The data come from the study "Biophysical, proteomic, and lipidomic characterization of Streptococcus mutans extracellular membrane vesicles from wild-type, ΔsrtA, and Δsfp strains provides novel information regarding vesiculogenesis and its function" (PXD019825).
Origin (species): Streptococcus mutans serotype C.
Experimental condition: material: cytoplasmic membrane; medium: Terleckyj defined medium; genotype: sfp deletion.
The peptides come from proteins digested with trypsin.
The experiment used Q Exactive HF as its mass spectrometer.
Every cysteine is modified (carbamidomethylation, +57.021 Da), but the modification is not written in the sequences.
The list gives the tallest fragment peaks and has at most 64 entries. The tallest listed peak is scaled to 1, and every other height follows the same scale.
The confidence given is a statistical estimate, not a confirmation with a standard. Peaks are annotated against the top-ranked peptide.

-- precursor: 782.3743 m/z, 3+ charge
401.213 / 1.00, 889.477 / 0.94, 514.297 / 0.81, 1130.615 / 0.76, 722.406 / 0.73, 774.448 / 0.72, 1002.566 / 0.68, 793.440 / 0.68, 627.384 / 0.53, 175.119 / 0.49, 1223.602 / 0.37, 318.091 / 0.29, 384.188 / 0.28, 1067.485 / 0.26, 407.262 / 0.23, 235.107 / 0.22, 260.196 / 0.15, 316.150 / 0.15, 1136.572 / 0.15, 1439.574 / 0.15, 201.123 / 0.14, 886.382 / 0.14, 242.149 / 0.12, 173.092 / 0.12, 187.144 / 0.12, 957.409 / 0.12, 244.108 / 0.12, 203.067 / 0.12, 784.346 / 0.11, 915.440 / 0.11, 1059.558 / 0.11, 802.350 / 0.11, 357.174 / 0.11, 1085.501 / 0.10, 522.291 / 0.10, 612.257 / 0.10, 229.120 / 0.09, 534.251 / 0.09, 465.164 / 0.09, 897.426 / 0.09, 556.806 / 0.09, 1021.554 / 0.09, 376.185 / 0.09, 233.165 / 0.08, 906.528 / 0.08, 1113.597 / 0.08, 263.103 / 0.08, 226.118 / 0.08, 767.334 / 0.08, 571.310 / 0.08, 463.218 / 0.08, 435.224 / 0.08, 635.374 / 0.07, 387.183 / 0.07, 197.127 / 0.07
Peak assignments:
244.11,b2
260.20,y2
316.15,SID internal
318.09,SDD internal
376.19,IDF internal
387.18,DLAS internal
407.26,y3
463.22,SIDF internal
522.29,y4
635.37,y5
722.41,y6
793.44,y7
886.38,b9-H2O
906.53,y8
957.41,b10-H2O
1021.55,y9
1136.57,y10
1223.60,y11
1439.57,b14
Likeliest peptide: WGVACGTATAFSDDLASIDFIK
Certainty: 99%
Modifications: only the fixed ones; Theoretical neutral mass: 2344.1045 Da; Mass error: -1.5 ppm; Intensity explained: 30%; Cleavages seen: 11 of 21; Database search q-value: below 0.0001; Precursor neutral mass: 2344.101 Da; Order not shown by the fragments: W1-G2, V3-F11, I21-K22